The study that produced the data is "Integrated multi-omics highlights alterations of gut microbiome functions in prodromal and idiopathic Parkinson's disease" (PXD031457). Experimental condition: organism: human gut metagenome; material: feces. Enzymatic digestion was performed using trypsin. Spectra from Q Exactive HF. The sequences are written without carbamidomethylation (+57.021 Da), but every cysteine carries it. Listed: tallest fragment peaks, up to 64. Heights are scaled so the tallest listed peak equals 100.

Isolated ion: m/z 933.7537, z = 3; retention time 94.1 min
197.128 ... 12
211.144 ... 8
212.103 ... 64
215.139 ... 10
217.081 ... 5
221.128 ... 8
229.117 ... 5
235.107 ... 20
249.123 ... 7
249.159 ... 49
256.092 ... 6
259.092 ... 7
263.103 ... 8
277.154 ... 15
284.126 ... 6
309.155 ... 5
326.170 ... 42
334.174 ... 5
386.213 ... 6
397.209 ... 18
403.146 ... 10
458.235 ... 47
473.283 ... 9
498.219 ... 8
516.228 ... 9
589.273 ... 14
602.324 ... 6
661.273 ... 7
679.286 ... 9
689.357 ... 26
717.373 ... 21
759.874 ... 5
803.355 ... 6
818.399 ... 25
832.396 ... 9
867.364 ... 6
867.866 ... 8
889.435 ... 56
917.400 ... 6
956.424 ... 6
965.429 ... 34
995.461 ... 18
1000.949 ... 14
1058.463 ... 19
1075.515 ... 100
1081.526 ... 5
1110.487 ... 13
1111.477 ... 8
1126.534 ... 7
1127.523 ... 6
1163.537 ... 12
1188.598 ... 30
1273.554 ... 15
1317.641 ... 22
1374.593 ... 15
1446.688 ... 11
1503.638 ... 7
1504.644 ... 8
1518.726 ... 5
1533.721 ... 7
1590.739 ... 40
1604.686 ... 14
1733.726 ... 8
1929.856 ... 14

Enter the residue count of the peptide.
24 amino acid residues.

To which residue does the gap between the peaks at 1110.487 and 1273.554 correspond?
A difference of 163.067 is observed; it matches tyrosine (Y), residue mass 163.063.

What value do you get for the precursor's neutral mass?
First m/z − 1.00728, then × 3: 2798.239 Da.

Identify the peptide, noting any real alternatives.
1. DFPNPIDAPVETETYDYDKMPADR: 99%

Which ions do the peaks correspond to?
y4 at 458.235; y5 at 589.273; y6 at 717.373; y7 at 832.396; y8 at 995.461; y9 at 1110.487; y10 at 1273.554; y11 at 1374.593; y12 at 1503.638; y13 at 1604.686; y14 at 1733.726; y14++ at 867.364; y16 at 1929.856; y16++ at 965.429; y17++ at 1000.949; y18++ at 1058.463; y20++ at 1163.537; b2 at 263.103; y11-NH3++ at 679.286; y16-H2O++ at 956.424; a2 at 235.107; int(DAP) at 284.126; int(PNP) at 309.155; int(PID) at 326.170; int(PIDA) at 397.209; y14++ isotope at 867.866; y12 isotope at 1504.644

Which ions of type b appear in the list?
b2.